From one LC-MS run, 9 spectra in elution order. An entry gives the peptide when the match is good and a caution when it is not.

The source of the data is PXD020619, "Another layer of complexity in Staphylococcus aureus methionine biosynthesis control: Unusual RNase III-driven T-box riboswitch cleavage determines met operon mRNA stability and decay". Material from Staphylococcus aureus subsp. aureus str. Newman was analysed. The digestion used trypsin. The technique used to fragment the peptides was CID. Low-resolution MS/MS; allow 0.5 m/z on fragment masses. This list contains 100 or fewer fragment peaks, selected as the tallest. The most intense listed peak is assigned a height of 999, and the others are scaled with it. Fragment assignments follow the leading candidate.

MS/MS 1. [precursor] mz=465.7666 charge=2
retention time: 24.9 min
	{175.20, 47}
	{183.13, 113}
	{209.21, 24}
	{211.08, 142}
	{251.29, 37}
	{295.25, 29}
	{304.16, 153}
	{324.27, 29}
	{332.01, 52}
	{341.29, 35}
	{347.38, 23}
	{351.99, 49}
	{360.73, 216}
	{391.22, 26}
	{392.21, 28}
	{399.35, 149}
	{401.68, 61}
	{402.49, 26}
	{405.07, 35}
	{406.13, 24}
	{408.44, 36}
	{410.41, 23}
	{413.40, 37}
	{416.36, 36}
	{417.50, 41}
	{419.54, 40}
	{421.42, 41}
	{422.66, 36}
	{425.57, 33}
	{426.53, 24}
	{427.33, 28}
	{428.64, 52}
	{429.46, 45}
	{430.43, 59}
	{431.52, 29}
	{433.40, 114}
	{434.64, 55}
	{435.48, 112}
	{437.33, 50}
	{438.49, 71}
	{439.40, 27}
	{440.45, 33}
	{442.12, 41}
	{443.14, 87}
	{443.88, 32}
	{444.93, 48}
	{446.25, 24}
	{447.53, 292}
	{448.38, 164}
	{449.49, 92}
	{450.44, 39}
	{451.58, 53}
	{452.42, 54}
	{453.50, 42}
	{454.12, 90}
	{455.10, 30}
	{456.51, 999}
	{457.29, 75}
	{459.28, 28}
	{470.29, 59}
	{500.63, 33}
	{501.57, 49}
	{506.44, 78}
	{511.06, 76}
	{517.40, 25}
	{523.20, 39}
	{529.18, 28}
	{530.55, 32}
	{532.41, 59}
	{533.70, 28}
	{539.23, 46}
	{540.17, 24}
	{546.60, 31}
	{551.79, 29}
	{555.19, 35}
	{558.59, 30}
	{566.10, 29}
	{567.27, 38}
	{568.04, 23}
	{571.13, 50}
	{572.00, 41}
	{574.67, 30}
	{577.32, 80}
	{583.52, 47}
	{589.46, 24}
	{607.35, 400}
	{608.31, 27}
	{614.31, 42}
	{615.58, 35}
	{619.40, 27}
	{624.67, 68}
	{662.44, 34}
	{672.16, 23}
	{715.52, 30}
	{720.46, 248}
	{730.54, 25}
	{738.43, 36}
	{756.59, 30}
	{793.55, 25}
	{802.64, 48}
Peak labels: 175.20 -> y1, 399.35 -> y3, 470.29 -> y4, 607.35 -> y5, 304.16 -> y5(2+), 720.46 -> y6, 360.73 -> y6(2+), 211.08 -> b2, 324.27 -> b3, 532.41 -> b5, 619.40 -> b6, 738.43 -> b7-H2O, 183.13 -> a2, 456.51 -> parent-H2O(2+), 608.31 -> y5 isotope
ID: [Delta:H(2)C(2)]-ALLHASHR
Posterior probability: 0.80

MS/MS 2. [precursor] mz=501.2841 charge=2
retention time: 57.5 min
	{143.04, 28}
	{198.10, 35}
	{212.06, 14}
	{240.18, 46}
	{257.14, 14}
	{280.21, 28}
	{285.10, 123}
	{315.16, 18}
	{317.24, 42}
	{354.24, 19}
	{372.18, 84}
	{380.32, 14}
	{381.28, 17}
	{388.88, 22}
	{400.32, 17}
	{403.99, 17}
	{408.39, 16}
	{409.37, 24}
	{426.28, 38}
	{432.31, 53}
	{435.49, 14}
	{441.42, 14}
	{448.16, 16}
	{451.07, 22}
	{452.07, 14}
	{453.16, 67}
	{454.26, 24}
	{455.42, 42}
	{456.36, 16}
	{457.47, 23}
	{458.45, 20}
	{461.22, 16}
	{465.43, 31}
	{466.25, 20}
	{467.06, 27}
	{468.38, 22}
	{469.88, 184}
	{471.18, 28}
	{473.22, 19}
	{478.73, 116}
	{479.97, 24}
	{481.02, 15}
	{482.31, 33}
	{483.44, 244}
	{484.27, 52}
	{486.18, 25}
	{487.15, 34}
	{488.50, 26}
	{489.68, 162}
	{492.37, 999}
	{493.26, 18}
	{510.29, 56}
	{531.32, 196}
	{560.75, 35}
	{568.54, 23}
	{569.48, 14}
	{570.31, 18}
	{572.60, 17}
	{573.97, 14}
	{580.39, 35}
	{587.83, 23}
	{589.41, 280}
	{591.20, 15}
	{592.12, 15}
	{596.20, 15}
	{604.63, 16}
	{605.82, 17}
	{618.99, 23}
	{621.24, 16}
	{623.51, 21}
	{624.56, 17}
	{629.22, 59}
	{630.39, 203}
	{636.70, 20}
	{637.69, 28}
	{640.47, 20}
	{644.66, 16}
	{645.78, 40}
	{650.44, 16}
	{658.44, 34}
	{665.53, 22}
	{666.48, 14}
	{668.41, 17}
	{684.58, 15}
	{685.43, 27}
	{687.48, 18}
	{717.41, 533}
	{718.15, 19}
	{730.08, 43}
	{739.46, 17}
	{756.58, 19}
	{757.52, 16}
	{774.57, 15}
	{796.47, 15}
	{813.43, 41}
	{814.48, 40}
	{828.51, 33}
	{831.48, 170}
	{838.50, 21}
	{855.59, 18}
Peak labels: 317.24 -> y3, 432.31 -> y4, 531.32 -> y5, 630.39 -> y6, 717.41 -> y7, 831.48 -> y8, 285.10 -> b2, 372.18 -> b3, 471.18 -> b4, 685.43 -> b6, 813.43 -> y8-H2O, 453.16 -> b4-H2O, 838.50 -> b8-NH3, 143.04 -> a1, 492.37 -> parent-H2O(2+)
ID: [Carbamidomethyl]-LNSVVDAVK
Posterior probability: 0.80

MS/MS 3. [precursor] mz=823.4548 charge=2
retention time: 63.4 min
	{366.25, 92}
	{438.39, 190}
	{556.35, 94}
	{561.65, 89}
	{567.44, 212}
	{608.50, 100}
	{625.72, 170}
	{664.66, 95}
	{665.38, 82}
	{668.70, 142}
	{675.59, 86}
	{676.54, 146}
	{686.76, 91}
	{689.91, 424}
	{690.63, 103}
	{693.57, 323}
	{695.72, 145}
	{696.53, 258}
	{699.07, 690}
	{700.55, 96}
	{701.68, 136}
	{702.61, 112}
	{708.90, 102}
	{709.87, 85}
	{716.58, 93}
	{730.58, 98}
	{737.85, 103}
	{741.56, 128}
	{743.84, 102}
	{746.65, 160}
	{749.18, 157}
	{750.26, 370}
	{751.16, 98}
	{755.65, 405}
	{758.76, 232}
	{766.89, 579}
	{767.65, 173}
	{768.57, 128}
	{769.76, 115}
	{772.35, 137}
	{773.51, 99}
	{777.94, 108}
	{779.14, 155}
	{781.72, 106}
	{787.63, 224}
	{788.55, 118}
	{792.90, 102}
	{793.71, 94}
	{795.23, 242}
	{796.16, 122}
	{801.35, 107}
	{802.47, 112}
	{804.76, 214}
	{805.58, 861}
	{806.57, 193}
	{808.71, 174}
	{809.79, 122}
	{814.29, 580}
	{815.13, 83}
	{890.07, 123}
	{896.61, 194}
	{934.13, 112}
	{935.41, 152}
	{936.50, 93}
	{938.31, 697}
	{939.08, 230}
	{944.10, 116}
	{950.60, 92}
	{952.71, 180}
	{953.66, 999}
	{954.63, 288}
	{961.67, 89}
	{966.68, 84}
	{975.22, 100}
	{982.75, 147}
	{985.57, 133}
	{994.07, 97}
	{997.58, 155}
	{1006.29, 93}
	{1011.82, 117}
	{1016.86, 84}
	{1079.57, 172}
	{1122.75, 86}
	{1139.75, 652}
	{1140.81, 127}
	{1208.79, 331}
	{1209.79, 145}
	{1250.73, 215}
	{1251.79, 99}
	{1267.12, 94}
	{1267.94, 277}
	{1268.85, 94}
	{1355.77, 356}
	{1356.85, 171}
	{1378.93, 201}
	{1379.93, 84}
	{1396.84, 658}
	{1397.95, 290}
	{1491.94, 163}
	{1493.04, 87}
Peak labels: 438.39 -> y3, 567.44 -> y4, 696.53 -> y5, 896.61 -> y7, 953.66 -> y8, 1139.75 -> y9, 1396.84 -> y11, 699.07 -> y11(2+), 766.89 -> y12(2+), 693.57 -> b5, 950.60 -> b8, 1208.79 -> b10, 1355.77 -> b11, 1491.94 -> b12, 1122.75 -> y9-NH3, 1250.73 -> y10-NH3, 675.59 -> b5-H2O, 676.54 -> b5-NH3, 814.29 -> parent-H2O(2+), 954.63 -> y8 isotope, 1140.81 -> y9 isotope, 1209.79 -> b10 isotope, 1251.79 -> y10-NH3 isotope, 1356.85 -> b11 isotope, 1397.95 -> y11 isotope, 1493.04 -> b12 isotope
ID: IK[Label:13C(6)15N(2)]EQWGSLEEFK[Label:13C(6)15N(2)]K[Label:13C(6)15N(2)]
Posterior probability: 0.99
PTMs: a heavy SILAC label on K2, a heavy SILAC label on K12 and a heavy SILAC label on K13; Chemical formula: C57[13C]18H116N12[15N]6O22; Backbone bonds with an ion: 10 of 12; Protein: Superoxide dismutase [Mn/Fe] 1 (sodA, P0A0J1); Position in protein: 102-114; Protein's organism: Staphylococcus aureus

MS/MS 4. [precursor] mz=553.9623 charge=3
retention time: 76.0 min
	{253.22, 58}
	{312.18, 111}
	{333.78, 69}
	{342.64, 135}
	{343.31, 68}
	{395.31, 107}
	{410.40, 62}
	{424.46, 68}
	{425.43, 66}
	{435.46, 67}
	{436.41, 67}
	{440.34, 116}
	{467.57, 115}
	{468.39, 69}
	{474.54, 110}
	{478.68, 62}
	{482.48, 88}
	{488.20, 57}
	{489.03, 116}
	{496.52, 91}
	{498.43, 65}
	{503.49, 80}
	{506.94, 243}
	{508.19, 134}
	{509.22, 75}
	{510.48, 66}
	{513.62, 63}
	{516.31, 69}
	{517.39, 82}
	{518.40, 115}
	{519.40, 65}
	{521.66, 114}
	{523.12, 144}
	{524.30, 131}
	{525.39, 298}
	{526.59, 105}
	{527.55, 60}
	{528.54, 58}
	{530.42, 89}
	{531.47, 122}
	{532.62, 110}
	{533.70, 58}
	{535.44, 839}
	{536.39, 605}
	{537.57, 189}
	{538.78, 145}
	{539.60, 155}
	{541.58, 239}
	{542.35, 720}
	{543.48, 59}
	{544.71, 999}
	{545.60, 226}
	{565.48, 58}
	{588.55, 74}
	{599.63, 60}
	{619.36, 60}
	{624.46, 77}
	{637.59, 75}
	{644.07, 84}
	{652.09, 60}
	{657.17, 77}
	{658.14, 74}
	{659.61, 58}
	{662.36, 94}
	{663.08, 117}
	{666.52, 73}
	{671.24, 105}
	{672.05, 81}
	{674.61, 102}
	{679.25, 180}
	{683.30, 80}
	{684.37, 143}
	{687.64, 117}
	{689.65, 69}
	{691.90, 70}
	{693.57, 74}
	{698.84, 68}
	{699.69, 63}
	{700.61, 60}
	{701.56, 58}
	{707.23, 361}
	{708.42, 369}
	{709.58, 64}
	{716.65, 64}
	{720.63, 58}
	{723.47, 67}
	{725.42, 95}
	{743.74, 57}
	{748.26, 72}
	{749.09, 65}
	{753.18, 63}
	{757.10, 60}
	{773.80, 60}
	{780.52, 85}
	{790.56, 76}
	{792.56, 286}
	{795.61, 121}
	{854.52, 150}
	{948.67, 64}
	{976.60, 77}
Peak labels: 684.37 -> y6, 535.44 -> y10(2+), 790.56 -> b7, 976.60 -> b9, 489.03 -> b9(2+)
ID: [Delta:H(2)C(2)]-IHAIEEAGEPLTPTR
Posterior probability: 0.75

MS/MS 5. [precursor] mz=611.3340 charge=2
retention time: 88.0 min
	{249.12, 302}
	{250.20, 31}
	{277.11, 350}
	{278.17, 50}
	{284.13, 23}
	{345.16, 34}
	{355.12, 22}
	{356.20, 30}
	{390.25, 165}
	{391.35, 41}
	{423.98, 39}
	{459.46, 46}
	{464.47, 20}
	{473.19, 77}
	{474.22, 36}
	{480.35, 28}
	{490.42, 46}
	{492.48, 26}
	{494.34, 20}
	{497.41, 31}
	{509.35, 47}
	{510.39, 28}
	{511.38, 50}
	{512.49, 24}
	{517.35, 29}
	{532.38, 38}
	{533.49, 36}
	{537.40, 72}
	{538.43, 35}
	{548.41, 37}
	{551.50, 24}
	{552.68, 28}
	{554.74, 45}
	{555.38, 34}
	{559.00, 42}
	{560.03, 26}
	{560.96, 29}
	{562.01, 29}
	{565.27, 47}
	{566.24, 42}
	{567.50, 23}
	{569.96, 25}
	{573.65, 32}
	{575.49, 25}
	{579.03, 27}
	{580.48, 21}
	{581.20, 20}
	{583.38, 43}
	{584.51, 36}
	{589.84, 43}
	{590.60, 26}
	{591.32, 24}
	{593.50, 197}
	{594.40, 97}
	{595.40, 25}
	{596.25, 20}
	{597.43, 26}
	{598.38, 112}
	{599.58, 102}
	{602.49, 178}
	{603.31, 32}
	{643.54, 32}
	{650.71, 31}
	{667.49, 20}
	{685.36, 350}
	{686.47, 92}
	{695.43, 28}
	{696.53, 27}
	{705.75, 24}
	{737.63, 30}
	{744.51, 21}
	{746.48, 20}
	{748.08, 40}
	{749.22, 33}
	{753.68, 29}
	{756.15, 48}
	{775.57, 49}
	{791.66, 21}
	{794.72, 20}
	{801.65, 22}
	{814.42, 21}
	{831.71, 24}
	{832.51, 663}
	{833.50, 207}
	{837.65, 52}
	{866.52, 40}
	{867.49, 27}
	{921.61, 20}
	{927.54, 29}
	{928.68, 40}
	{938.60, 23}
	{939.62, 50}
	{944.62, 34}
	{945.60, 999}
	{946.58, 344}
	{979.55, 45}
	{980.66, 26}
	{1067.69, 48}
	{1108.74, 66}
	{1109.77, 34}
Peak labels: 511.38 -> y4, 598.38 -> y5, 685.36 -> y6, 832.51 -> y7, 945.60 -> y8, 1108.74 -> y9, 277.11 -> b2, 390.25 -> b3, 537.40 -> b4, 938.60 -> b8, 1067.69 -> b9, 494.34 -> y4-NH3, 667.49 -> y6-H2O, 927.54 -> y8-H2O, 921.61 -> b8-NH3, 249.12 -> a2, 509.35 -> a4, 602.49 -> parent-H2O(2+), 391.35 -> b3 isotope, 538.43 -> b4 isotope, 686.47 -> y6 isotope, 833.50 -> y7 isotope, 946.58 -> y8 isotope, 1109.77 -> y9 isotope
ID: IYLFSSNLEK[Label:13C(6)15N(2)]
Posterior probability: 0.99
PTMs: a heavy SILAC label on K10; Chemical formula: C51[13C]6H88N10[15N]2O17; Backbone bonds with an ion: 8 of 9; Protein: Haloacid dehalogenase-like hydrolase (NWMN_2054, A0A0H3K9Q4); Position in protein: 165-174; Protein's organism: Staphylococcus aureus

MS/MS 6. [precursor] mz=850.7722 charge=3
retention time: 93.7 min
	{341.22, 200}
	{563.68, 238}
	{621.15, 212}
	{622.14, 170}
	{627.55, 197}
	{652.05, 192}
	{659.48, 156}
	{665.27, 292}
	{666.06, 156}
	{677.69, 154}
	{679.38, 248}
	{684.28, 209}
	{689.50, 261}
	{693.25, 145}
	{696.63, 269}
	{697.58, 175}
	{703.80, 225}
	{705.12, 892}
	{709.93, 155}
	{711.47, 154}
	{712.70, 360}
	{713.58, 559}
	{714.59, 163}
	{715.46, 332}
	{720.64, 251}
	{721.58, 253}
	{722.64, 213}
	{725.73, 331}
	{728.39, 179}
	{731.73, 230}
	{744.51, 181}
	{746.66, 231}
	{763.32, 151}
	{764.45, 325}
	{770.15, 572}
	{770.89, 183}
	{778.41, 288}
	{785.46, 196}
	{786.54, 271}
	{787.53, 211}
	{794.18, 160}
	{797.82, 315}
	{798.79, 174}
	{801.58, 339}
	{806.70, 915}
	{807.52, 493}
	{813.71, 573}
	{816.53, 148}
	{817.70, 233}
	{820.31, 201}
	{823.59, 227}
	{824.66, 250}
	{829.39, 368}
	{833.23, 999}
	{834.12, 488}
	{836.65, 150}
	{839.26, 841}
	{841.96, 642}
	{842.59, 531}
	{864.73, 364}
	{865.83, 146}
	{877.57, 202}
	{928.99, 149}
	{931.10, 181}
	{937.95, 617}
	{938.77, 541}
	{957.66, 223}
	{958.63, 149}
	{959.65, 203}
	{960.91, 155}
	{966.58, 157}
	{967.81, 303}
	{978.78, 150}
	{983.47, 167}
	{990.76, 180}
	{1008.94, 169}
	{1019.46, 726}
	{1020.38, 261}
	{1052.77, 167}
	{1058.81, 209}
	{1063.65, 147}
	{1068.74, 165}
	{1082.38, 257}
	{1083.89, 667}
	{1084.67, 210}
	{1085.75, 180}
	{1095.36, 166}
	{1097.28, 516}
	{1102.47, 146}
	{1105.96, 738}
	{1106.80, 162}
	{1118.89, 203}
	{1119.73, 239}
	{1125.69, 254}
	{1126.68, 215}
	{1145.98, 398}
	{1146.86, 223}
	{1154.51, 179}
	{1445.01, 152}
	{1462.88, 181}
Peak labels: no ion series assigned
ID: unknown

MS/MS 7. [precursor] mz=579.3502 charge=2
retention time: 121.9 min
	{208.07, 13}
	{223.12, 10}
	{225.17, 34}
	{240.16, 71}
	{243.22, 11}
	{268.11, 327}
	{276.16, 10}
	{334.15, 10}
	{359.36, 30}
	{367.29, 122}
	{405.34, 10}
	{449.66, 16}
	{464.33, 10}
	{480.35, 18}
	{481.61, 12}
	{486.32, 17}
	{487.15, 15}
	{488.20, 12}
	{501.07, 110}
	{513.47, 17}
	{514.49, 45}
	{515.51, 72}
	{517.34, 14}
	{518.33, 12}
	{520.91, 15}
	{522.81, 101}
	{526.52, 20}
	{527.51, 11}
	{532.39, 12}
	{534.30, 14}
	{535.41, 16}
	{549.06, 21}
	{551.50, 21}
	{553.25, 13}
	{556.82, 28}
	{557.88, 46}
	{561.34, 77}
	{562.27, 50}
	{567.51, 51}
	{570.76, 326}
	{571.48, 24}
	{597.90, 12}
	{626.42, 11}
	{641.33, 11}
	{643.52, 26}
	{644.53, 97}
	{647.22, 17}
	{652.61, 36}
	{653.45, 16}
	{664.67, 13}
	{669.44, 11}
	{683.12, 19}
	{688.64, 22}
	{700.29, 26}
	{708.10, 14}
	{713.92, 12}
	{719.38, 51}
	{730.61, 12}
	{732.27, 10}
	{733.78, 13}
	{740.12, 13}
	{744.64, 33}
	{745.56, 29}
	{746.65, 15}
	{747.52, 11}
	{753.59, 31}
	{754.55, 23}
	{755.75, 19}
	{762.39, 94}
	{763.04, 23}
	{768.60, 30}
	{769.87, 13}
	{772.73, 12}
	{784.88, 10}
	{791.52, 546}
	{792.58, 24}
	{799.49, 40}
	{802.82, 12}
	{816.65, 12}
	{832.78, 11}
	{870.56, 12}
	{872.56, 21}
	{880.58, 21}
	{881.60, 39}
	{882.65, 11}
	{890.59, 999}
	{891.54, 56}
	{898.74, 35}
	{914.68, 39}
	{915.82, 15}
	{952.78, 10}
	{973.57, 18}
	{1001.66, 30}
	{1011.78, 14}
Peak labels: 359.36 -> y3, 515.51 -> y5, 644.53 -> y6, 791.52 -> y7, 890.59 -> y8, 268.11 -> b2, 367.29 -> b3, 514.49 -> b4, 643.52 -> b5, 700.29 -> b6, 799.49 -> b7, 898.74 -> b8, 872.56 -> y8-H2O, 1001.66 -> y9-NH3, 501.07 -> y9-H2O(2+), 880.58 -> b8-H2O, 881.60 -> b8-NH3, 240.16 -> a2, 570.76 -> parent-H2O(2+), 792.58 -> y7 isotope, 882.65 -> b8-NH3 isotope, 891.54 -> y8 isotope
ID: [Delta:H(2)C(2)]-IQVFEGVVIK
Posterior probability: 0.75

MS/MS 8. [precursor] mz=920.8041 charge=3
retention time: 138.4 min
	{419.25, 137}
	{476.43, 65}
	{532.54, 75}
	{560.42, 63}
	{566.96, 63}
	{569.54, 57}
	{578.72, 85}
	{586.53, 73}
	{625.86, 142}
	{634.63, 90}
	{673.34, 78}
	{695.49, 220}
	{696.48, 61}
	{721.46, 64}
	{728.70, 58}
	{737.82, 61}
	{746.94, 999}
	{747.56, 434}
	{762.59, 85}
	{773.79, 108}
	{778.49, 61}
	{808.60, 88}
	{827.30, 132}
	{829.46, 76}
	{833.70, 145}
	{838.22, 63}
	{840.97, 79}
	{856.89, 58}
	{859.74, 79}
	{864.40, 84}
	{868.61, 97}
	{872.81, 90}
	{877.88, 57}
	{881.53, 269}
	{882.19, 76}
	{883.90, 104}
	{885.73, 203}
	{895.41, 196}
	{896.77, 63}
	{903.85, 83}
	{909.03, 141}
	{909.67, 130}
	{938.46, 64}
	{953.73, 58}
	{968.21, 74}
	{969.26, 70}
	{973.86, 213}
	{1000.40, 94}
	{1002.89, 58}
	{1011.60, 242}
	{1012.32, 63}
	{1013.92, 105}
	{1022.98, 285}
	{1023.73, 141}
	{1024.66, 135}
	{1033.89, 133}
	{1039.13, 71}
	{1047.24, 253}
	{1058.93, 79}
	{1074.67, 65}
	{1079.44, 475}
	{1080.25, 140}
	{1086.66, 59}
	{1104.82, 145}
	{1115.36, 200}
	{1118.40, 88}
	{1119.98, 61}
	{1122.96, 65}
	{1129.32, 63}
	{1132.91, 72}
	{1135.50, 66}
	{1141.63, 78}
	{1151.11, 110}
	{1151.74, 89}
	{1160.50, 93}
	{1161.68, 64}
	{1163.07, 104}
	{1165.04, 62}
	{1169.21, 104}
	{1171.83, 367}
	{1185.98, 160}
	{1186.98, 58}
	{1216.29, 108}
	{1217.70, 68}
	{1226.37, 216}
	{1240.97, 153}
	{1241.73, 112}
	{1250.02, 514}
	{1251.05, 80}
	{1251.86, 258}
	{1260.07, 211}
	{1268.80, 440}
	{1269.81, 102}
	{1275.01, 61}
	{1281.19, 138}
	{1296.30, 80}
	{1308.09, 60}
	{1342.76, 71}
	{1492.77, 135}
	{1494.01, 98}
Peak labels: 419.25 -> y3, 532.54 -> y4, 695.49 -> y5, 808.60 -> y6, 895.41 -> y7, 1023.73 -> y8, 1492.77 -> y13, 746.94 -> y13(2+), 896.77 -> y15(2+), 569.54 -> b5, 578.72 -> b9(2+), 1268.80 -> b10, 1033.89 -> b18(2+), 1115.36 -> b19(2+), 1171.83 -> b20(2+), 1250.02 -> b21(2+), 833.70 -> b21(3+), 696.48 -> y5 isotope, 1269.81 -> b10 isotope
ID: QLVDIERDWIPEGEGQSLYIRPF
Posterior probability: 0.50
Competing matches: QLVDLERDWIPEGEGQSLYIRPF, 0.50
Mass alone cannot separate the I and L versions.

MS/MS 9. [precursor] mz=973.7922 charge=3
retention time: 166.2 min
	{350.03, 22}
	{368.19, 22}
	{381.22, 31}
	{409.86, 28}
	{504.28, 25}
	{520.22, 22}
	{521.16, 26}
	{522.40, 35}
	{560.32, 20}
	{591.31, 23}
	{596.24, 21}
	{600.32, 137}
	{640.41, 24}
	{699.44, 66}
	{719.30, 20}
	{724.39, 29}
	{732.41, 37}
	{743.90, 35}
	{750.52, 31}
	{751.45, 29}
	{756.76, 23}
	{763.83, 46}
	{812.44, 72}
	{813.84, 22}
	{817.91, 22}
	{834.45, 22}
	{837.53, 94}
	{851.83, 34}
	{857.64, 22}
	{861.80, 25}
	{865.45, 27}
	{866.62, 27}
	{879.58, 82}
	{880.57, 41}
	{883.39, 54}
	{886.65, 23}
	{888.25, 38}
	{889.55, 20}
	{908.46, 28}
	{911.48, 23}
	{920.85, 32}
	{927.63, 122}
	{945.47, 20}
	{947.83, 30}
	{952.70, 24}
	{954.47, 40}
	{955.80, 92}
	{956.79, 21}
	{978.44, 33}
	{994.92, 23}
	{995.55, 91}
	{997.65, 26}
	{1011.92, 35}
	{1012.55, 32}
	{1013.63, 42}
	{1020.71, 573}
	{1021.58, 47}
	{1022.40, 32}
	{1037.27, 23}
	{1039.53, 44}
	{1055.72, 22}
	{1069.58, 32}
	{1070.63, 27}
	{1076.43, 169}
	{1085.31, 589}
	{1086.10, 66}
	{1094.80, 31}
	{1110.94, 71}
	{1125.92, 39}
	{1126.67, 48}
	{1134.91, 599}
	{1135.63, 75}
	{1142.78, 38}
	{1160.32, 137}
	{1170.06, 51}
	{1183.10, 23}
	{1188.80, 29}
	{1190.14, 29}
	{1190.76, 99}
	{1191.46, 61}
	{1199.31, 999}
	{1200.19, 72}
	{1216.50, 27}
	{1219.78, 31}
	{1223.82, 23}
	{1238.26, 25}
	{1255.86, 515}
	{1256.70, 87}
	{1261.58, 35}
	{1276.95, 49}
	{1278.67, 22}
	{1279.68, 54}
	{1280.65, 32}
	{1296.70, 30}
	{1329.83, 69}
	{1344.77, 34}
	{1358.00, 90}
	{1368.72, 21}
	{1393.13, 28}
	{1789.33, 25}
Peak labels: 724.39 -> y6, 837.53 -> y7, 995.55 -> y9, 1142.78 -> y10, 1279.68 -> y11, 1020.71 -> y18(2+), 1085.31 -> y19(2+), 1134.91 -> y20(2+), 1199.31 -> y21(2+), 1255.86 -> y22(2+), 1329.83 -> y23(2+), 1358.00 -> y24(2+), 522.40 -> b5, 750.52 -> b7, 879.58 -> b8, 889.55 -> b16(2+), 1219.78 -> b22(2+), 1076.43 -> y19-H2O(2+), 1190.76 -> y21-H2O(2+), 880.57 -> b8 isotope, 1280.65 -> y11 isotope
ID: GFGFIEVEGEN[Deamidated]DVFVHFSAINQDGYK
Posterior probability: 0.70
Competing matches: GFGFIEVEGENDVFVHFSAINQDGYK at M+1, 0.05
A deamidated peptide is hard to tell from a heavier isotope of the unmodified one.